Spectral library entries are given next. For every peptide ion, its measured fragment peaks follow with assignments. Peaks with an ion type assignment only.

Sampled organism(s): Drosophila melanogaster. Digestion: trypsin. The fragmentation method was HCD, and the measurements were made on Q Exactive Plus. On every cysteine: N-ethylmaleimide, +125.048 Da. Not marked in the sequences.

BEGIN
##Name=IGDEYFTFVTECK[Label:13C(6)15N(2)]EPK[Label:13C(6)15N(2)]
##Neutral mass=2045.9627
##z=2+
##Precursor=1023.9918
# m/z|Intensität %|Zuordnung
155.127|12|y1
171.113|6|b2
201.124|8|int. VT
234.169|12|y2-H2O
245.078|13|int. DE
247.144|7|int. FV
252.180|95|y2
283.144|5|int. YF-CO
286.140|33|b3
293.114|18|int. EY
302.099|20|int. GDE
311.139|5|int. YF
363.212|12|y3-H2O
381.223|11|y3
387.188|15|a4
397.172|9|b4-H2O
408.141|14|int. DEY
415.183|25|b4
440.182|7|int. EYF
465.162|23|int. GDEY
517.333|6|y4
550.252|22|a5
560.235|7|b5-H2O
578.245|19|b5
697.319|12|a6
725.311|17|b6
735.370|9|y11++
745.390|27|y5
808.348|13|b7-H2O
816.902|15|y12++
817.404|17|y12++ 13C
826.366|8|b7
872.416|8|y13-H2O++
874.432|19|y6
881.423|15|y13++
938.934|13|y14++
955.417|9|b8-H2O
967.448|20|y15++
973.432|10|b8
975.479|75|y7
1014.982|26|parent-H2O++
1054.494|7|b9-H2O
1074.549|61|y8
1221.618|71|y9
1322.665|100|y10
1451.727|5|y11-H2O
1469.733|87|y11
1632.799|26|y12
1795.800|34|b14
END
Conf.: almost certain, 99%

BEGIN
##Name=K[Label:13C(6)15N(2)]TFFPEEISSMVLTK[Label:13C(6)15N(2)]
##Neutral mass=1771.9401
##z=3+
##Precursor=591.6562
# m/z|Intensität %|Zuordnung
137.117|21|y1-H2O
155.127|14|y1
256.175|19|y2
356.145|20|int. PEE
369.259|17|y3
405.181|8|int. SSMV
468.328|17|y4
532.303|34|b4
599.369|15|y5
686.400|30|y6
755.423|7|y7-H2O
758.393|26|b6
773.432|100|y7
869.428|11|b7-H2O
886.517|17|y8
887.440|73|b7
997.550|7|y9-H2O
1000.525|11|b8
1015.555|10|y9
END
Conf.: almost certain, 99%

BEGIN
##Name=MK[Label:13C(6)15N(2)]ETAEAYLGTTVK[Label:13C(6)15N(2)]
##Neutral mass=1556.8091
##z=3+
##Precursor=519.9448
# m/z|Intensität %|Zuordnung
136.076|100|imm(Y)
137.117|22|y1-H2O
155.127|16|y1
254.196|7|y2
313.702|6|y6++
355.244|5|y3
385.187|4|b7++
456.292|6|y4
495.303|8|y5-H2O
513.313|82|y5
569.289|4|b5
608.389|4|y6-H2O
626.397|55|y6
698.330|7|b6
751.354|5|b7-H2O
769.365|28|b7
789.460|24|y7
860.497|8|y8
914.416|4|b8-H2O
932.428|17|b8
END
Conf.: almost certain, 99%